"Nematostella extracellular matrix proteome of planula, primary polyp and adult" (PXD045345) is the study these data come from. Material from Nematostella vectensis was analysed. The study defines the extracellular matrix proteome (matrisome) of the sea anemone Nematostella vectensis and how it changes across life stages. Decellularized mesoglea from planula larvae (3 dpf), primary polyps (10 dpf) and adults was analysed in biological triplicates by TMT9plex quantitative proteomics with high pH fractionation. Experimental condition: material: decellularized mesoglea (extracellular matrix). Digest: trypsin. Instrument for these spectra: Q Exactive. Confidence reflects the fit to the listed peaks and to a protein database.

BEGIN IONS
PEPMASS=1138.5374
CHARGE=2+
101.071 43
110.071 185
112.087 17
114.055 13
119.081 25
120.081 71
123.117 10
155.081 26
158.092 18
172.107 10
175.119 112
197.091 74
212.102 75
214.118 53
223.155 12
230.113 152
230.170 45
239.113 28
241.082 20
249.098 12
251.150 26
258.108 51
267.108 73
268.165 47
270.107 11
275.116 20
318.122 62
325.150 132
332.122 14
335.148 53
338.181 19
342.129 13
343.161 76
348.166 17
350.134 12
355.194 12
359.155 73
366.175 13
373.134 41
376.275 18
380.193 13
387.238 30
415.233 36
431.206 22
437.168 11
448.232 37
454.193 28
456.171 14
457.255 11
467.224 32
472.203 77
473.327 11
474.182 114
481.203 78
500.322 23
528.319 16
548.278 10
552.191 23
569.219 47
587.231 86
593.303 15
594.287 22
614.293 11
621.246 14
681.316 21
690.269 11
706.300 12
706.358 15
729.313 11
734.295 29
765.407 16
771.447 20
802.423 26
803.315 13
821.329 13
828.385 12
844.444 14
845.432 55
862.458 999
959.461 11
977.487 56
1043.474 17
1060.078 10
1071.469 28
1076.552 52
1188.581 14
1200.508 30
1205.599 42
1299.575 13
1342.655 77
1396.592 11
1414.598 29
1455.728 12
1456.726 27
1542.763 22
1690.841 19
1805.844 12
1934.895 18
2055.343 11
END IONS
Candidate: (+42.01)-ATQEDFSLHEVDPGLFLC(+57.02)R (confidence 99%)
Monoisotopic mass: 2275.0579 Da
Mass error: +1.0 ppm
Bonds covered: 15 of 18
Source protein: Metallo-beta-lactamase domain-containing protein (NEMVEDRAFT_v1g239194, A7RLS8)
Species: Nematostella vectensis
Assignments: 175.119 is y1, 335.148 is y2, 448.232 is y3, 765.407 is y6, 862.458 is y7, 977.487 is y8, 1076.552 is y9, 1205.599 is y10, 1342.655 is y11, 1455.728 is y12, 1542.763 is y13, 845.432 is y14^2+, 114.055 is b1, 343.161 is b3, 472.203 is b4, 587.231 is b5, 734.295 is b6, 821.329 is b7, 1071.469 is b9, 1200.508 is b10, 1299.575 is b11, 1414.598 is b12, 158.092 is y1-NH3, 318.122 is y2-NH3, 431.206 is y3-NH3, 959.461 is y8-H2O, 1188.581 is y10-NH3, 594.287 is y10-H2O^2+, 197.091 is b2-H2O, 325.150 is b3-H2O, 454.193 is b4-H2O, 569.219 is b5-H2O, 803.315 is b7-H2O, 1396.592 is b12-H2O, 706.300 is a6, 1043.474 is a9, 155.081 is internal-PG, 212.102 is internal-TQ-H2O, 223.155 is internal-LH-CO, 230.113 is internal-TQ, 239.113 is internal-HE-CO, 249.098 is internal-HE-H2O, 251.150 is internal-LH, 258.108 is internal-QE, 267.108 is internal-HE, 268.165 is internal-PGL, 270.107 is internal-DPG, 332.122 is internal-DFS-H2O, 338.181 is internal-SLH, 348.166 is internal-HEV-H2O, 350.134 is internal-DFS, 359.155 is internal-TQE, 366.175 is internal-HEV, 373.134 is internal-QED, 380.193 is internal-LHE, 415.233 is internal-PGLF, 467.224 is internal-SLHE, 474.182 is internal-TQED, 481.203 is internal-HEVD, 528.319 is internal-PGLFL, 101.071 is Q immonium, 110.071 is H immonium, 112.087 is R-NH3 immonium, 120.081 is F immonium